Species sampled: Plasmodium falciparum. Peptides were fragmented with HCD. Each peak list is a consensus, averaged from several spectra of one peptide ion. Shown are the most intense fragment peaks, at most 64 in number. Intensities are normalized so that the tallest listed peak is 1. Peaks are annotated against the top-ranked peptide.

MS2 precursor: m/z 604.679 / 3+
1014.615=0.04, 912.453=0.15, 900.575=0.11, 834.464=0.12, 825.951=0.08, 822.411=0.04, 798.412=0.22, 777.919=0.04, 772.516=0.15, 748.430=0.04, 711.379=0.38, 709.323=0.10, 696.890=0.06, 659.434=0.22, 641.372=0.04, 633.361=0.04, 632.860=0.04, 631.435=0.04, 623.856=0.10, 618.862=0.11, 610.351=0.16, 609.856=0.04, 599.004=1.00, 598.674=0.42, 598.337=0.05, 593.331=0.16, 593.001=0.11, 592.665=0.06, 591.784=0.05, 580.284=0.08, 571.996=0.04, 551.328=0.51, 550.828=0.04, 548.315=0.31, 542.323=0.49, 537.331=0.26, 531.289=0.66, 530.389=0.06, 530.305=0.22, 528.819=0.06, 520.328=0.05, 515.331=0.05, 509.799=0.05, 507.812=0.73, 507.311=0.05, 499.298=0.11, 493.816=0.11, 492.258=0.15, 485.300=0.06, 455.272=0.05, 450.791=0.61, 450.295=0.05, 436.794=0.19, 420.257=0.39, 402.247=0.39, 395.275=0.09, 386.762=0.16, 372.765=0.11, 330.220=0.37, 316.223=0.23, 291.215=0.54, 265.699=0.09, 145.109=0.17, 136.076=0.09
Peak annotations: 291.215 -> y1 +K(+144.10), 420.257 -> y2 +E, 548.315 -> y3 +Q, 711.379 -> y4 +Y, 798.412 -> y5 +S, 912.453 -> y6 +N, 777.919 -> y10++, 530.389 -> b2 +(+144.10)-LK(+144.10), 265.699 -> b2++, 659.434 -> b3 +E, 330.220 -> b3++, 772.516 -> b4 +L, 386.762 -> b4++, 900.575 -> b5 +Q, 450.791 -> b5++, 1014.615 -> b6 +N, 507.812 -> b6++, 551.328 -> b7++ +S, 632.860 -> b8++ +Y, 696.890 -> b9++ +Q, 402.247 -> y2-H2O, 530.305 -> y3-H2O, 531.289 -> y3-NH3, 499.298 -> b6-NH3++, 542.323 -> b7-H2O++, 623.856 -> b8-H2O++, 631.435 -> a3, 598.674 -> parent-H2O+++, 599.004 -> parent-NH3+++, 515.331 -> int(K(+144.10)EL), 136.076 -> imm(Y), 145.109 -> whole tag, 633.361 -> b8++ iso1
Peptide call: (+144.10)-LK(+144.10)ELQNSYQEK(+144.10)
Confidence: 0.99
Molecular formula: C72[13C]9H134N19[15N]3O24; Calculated mass: 1811.0154 Da; Explained intensity: 76%; Cleavages seen: 10 of 10; Order taken from the database: none